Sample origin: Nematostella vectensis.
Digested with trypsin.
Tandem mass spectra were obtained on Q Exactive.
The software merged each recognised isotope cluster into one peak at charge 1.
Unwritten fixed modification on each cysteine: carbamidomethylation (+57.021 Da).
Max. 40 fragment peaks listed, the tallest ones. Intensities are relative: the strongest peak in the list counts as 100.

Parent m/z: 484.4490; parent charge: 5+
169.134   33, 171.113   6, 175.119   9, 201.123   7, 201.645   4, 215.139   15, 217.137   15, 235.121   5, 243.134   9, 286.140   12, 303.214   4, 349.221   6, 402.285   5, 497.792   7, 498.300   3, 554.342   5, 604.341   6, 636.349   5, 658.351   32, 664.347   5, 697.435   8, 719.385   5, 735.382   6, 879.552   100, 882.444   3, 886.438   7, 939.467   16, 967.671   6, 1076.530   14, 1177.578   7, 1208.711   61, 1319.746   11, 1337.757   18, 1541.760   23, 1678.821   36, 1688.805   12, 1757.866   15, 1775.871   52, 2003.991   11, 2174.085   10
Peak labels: 175.119 is y1 +R; 303.214 is y2 +K; 402.285 is y3 +V; 201.645 is y3 2+; 604.341 is y5 +SD; 735.382 is y6 +M; 882.444 is y7 +F; 939.467 is y8 +G; 1076.530 is y9 +H; 1177.578 is y10 +T; 1541.760 is y14; 1678.821 is y15 +H; 1775.871 is y16 +P; 2003.991 is y18 +DL; 2174.085 is y20 +GL; 1757.866 is y16-H2O; 217.137 is a2; 286.140 is internal GLD
Top candidate: LMGLDLPHGGHLTHGFMSDVKR
Match probability: 0.99
Matched intensity: 40%
Bonds covered: 14 of 21
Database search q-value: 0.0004
Protein: glycine hydroxymethyltransferase (NEMVEDRAFT_v1g184037, A7S060)
Residues: 151-172
Precursor neutral mass: 2417.209 Da
Residues the ladder does not order: L1-M2, G3-L4, D5-L6, G9-L12, S18-D19